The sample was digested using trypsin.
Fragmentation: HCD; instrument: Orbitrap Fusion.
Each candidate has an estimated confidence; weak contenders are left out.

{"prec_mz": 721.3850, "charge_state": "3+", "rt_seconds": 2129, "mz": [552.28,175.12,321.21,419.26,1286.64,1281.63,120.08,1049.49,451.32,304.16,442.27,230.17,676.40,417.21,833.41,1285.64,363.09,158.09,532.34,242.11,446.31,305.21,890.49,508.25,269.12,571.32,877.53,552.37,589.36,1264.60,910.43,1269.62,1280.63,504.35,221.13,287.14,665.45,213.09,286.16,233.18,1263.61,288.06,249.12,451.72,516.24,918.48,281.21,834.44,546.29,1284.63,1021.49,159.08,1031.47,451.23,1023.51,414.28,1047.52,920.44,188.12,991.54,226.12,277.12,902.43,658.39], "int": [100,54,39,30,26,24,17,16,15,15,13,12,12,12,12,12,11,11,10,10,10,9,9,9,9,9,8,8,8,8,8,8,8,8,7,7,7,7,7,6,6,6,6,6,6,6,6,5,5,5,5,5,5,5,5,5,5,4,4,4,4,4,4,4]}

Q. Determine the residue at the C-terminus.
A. Lysine, written K.

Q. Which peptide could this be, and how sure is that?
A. (tmtpro)-HEFDSEHVPDLTK(tmtpro) - 99%

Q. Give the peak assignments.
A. F immonium 120.08; b6 1049.49; y1 451.32; b1 442.27; b4++ 417.21; b4 833.41; whole tag 305.21; b2 571.32; y5 877.53; y2 552.37; y3 665.45; b2++ 286.16; b5-H2O++ 451.72; b6-H2O++ 516.24; a6 1021.49; b6-H2O 1031.47; a1 414.28; b5 920.44; b5-H2O 902.43

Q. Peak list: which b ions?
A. b1, b2, b4, b5 and b6.

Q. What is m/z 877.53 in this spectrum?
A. The peak at m/z 877.53 is the ion y5, which here means the last 5 residues (PDLTK), charge 1+.